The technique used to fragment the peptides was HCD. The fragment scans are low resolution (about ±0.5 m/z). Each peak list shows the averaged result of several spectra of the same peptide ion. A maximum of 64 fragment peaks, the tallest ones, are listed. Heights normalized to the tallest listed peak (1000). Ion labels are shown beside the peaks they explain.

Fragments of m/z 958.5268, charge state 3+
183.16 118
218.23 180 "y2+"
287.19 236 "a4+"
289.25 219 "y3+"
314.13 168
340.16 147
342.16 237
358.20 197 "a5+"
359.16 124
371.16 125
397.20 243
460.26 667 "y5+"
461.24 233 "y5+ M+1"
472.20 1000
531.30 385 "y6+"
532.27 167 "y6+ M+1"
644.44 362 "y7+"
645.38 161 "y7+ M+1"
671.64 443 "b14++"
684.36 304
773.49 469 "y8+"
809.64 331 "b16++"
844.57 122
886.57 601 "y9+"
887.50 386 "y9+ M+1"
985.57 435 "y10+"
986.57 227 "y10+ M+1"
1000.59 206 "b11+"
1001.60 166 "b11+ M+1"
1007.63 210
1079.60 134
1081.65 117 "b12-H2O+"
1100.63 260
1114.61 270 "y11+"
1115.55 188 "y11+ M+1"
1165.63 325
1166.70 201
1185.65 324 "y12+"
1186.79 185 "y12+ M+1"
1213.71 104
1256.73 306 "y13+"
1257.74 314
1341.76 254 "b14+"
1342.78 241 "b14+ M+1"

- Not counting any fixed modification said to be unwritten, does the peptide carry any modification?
  None to report.

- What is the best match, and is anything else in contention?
  - VGTGAPVYLAAVLEYLAAEVLELAGNAAK: very strong, 99%

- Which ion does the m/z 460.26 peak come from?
  m/z: 460.26 | Ion: y5+ | Description: the last 5 residues (GNAAK), charge 1+

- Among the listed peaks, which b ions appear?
  b11, b14 and b16.

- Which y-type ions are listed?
  y2, y3, y5, y6, y7, y8, y9, y10, y11, y12 and y13.